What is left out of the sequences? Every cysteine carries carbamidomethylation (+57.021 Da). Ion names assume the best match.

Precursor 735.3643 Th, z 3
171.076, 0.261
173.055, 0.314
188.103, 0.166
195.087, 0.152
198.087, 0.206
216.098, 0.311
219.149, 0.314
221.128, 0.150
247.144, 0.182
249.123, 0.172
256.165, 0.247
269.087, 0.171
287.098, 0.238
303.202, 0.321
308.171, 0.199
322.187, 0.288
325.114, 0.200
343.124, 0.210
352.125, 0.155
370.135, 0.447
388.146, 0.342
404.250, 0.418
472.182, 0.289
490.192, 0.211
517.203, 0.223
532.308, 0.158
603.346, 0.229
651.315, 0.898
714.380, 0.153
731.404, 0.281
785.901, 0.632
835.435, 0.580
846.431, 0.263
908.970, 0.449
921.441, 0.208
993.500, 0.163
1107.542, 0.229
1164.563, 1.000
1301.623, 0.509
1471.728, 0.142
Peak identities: 303.202 y3 +GVK; 404.250 y4 +T; 532.308 y5 +Q; 603.346 y6 +A; 731.404 y7 +Q; 846.431 y8 +D; 993.500 y9 +F; 1107.542 y10 +N; 1164.563 y11 +G; 1301.623 y12 +H; 651.315 y12^2+; 1471.728 y14 +GI; 785.901 y15^2+ +V; 835.435 y16^2+ +V; 908.970 y17^2+ +F; 173.055 b2 +GD; 287.098 b3 +N; 388.146 b4 +T; 714.380 y7-17; 269.087 b3-18; 370.135 b4-18; 517.203 b5-18; 188.103 internal NT-28; 195.087 internal HG; 198.087 internal NT-18; 216.098 internal NT; 219.149 internal FV-28; 221.128 internal TF-28; 247.144 internal FV; 249.123 internal TF; 256.165 internal VVG; 308.171 internal GIH
Best candidate: GDNTFVVGIHGNFDQAQTGVK
Estimated probability: 99%
Competing matches: n/a
Calculated monoisotopic mass: 2203.0658 Da; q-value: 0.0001; Source protein: Threonine synthase (thrC, C7GDG6); Protein's organism: Roseburia intestinalis; Neutral mass: 2203.071 Da; Residues the ladder does not order: G1-D2, G8-I9, G19-K21

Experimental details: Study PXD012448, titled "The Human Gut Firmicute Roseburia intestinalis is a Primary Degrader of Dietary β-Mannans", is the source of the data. Sample source (organism): Roseburia intestinalis L1-82. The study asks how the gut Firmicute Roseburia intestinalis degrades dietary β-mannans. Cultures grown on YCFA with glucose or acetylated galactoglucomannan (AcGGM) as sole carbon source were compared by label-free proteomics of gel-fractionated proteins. The sample: strain: L1-82; genome: PRJNA30005; medium: YCFA with 0.5% glucose; time: mid-exponential phase. The proteins underwent trypsin digestion. Acquisition: HCD on Q Exactive.